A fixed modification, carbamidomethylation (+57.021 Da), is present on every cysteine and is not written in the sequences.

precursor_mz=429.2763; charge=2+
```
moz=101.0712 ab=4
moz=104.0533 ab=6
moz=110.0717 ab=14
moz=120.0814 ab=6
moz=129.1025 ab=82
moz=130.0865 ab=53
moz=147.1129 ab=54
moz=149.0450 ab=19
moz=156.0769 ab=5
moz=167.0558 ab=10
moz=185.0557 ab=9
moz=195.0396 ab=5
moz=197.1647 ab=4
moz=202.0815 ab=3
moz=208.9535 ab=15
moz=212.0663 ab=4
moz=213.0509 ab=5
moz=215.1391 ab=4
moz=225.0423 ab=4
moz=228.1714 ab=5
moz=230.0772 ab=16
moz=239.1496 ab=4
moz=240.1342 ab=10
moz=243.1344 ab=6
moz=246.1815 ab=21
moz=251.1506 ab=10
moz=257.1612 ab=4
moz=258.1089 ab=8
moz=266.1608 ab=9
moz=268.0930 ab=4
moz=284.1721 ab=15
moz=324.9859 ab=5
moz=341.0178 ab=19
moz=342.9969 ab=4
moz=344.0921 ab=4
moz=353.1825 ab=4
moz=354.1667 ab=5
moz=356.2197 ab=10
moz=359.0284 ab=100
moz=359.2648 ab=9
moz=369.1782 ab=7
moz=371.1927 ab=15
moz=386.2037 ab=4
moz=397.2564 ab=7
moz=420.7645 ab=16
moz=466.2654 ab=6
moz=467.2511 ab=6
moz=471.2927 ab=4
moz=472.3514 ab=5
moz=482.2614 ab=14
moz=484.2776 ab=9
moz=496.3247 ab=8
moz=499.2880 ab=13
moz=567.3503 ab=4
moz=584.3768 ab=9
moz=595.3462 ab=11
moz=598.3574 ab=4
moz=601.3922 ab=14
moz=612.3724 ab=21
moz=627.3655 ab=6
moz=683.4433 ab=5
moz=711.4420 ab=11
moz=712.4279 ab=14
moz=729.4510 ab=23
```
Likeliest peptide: KQEILVK
Estimated probability: 0.99
Competing matches: none close
Modifications: none; Formula: C39H72N10O11; Backbone bonds with an ion: 6 of 6; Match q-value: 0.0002; From protein: SpoOJ/ParA/ParB/repB family protein (CD630_09960, Q18AJ7); Location: 78-84; Precursor neutral mass: 856.538 Da; Residues the ladder does not order: none
Interpreted peaks: {"101.0712": "Q immonium", "129.1025": "y1-H2O+", "130.0865": "y1-NH3+", "147.1129": "y1+", "215.1391": "internal EI-CO", "228.1714": "y2-H2O+", "239.1496": "b2-H2O+", "240.1342": "b2-NH3+", "243.1344": "internal EI", "246.1815": "y2+", "257.1612": "b2+", "258.1089": "internal QE", "353.1825": "internal QEI-H2O", "356.2197": "b6++", "359.2648": "y3+", "369.1782": "b3-NH3+", "371.1927": "internal QEI", "386.2037": "b3+", "420.7645": "parent-NH3++", "471.2927": "a4+", "472.3514": "y4+", "482.2614": "b4-NH3+", "484.2776": "internal QEIL", "499.2880": "b4+", "584.3768": "a5+", "595.3462": "b5-NH3+", "601.3922": "y5+", "612.3724": "b5+", "683.4433": "a6+", "711.4420": "b6+", "712.4279": "y6-NH3+", "729.4510": "y6+"}

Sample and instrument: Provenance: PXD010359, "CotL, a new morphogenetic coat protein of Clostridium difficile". The biological source of the sample is Clostridioides difficile 630. Sample conditions: strain: 630; material: spores; extract: total spore proteins, urea 8 M. Digested with trypsin. The fragmentation method was HCD, and the measurements were made on Q Exactive HF.